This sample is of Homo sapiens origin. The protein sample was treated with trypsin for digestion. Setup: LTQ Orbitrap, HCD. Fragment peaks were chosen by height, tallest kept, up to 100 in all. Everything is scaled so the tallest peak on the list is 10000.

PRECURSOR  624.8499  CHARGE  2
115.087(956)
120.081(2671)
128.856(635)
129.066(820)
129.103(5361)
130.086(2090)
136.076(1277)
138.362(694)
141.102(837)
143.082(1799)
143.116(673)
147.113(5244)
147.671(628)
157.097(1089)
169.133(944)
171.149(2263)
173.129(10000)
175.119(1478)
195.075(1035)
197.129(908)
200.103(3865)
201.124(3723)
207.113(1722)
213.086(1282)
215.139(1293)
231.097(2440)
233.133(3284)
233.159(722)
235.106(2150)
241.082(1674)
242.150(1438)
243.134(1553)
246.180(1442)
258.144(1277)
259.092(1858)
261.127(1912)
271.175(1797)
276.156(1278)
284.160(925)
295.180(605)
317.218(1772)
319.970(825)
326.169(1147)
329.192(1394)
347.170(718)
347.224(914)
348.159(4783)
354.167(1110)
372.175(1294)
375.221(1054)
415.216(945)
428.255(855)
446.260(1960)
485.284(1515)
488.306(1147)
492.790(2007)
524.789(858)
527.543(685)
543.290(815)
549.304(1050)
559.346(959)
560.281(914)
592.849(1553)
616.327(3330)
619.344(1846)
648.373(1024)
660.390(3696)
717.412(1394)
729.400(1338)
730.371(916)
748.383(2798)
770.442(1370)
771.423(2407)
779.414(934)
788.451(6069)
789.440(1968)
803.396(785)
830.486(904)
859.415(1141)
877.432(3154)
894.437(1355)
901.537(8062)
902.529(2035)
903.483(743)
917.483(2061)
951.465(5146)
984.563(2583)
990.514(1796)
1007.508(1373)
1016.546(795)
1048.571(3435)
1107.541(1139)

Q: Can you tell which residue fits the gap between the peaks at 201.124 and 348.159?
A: That is a gap of 147.035, so it matches methionine (M) with oxidation (residue mass 147.035).

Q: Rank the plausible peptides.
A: SLM[+15.9949]IQTLEAVK (0.99)

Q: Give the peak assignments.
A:
y1-H2O+: 129.103
y1-NH3+: 130.086
y1+: 147.113
a2+: 173.129
b2+: 201.124
y2+: 246.180
b3-CH4SO+: 284.160
y3+: 317.218
b3+: 348.159
internal-TLEA: 415.216
y4-H2O+: 428.255
y4+: 446.260
y9-CH4SO++: 492.790
y9++: 524.789
y5+: 559.346
precursor-CH4SO++: 592.849
y6+: 660.390
y7-H2O+: 770.442
y7-NH3+: 771.423
y7+: 788.451
y8+: 901.537
y9+: 1048.571
Looks chimeric with: AYVSTLMGVPGR (2+), giving y1+ 175.119, b2+ 235.106, y3+ 329.192, y5+ 485.284, y6+ 616.327, y9+ 917.483